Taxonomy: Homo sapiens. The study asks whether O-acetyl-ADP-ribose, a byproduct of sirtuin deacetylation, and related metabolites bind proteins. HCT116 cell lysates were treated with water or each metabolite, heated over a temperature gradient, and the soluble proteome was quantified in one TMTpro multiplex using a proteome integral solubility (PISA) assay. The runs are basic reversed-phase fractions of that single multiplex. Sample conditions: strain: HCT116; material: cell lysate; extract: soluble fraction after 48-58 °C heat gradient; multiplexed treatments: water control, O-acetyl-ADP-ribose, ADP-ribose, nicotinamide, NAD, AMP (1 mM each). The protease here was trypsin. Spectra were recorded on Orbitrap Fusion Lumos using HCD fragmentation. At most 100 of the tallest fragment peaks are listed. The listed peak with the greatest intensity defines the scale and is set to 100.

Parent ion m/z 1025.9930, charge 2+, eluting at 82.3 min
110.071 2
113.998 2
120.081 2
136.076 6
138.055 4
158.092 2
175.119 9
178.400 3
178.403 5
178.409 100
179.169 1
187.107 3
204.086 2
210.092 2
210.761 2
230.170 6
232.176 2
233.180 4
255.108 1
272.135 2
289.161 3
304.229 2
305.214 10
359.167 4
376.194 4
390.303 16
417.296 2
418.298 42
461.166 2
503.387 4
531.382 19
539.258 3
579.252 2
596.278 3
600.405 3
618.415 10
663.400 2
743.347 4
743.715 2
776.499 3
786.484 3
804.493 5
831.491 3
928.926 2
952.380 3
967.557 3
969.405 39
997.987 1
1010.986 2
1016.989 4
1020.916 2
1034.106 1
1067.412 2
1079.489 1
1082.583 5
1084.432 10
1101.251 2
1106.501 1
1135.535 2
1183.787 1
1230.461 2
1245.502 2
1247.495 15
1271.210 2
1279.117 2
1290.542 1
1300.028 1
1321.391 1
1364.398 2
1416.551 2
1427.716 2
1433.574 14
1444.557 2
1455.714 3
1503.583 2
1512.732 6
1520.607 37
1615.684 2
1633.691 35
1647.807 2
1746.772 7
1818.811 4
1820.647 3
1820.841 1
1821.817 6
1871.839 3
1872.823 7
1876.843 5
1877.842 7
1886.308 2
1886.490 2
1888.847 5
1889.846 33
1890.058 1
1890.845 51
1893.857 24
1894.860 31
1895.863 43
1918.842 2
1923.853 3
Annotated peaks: y1+ at 175.119, y2+ at 289.161, y3+ at 376.194, y4+ at 539.258, y5+ at 596.278, y6+ at 743.347, y8+ at 969.405, y9+ at 1084.432, y10+ at 1247.495, y11+ at 1433.574, y12+ at 1520.607, y13+ at 1633.691, b1+ at 418.298, b2+ at 531.382, b3+ at 618.415, b4+ at 804.493, b5+ at 967.557, b6+ at 1082.583, b9+ at 1455.714, b10+ at 1512.732, y1-NH3+ at 158.092, y2-NH3+ at 272.135, y3-NH3+ at 359.167, y5-NH3+ at 579.252, y8-NH3+ at 952.380, y9-NH3+ at 1067.412, y10-NH3+ at 1230.461, y11-NH3+ at 1416.551, y12-NH3+ at 1503.583, y13-H2O+ at 1615.684, b3-H2O+ at 600.405, b4-H2O+ at 786.484, a1+ at 390.303, a2+ at 503.387, a4+ at 776.499, a9+ at 1427.716, prec-H2O++ at 1016.989, immonium F at 120.081, immonium Y at 136.076, intact tag at 305.214
Potential peptides:
- (+304.21)-LISWYDN(-17.03)EFGYSNR (0.75)
- none of these (0.25)
Measured neutral mass: 2049.971 Da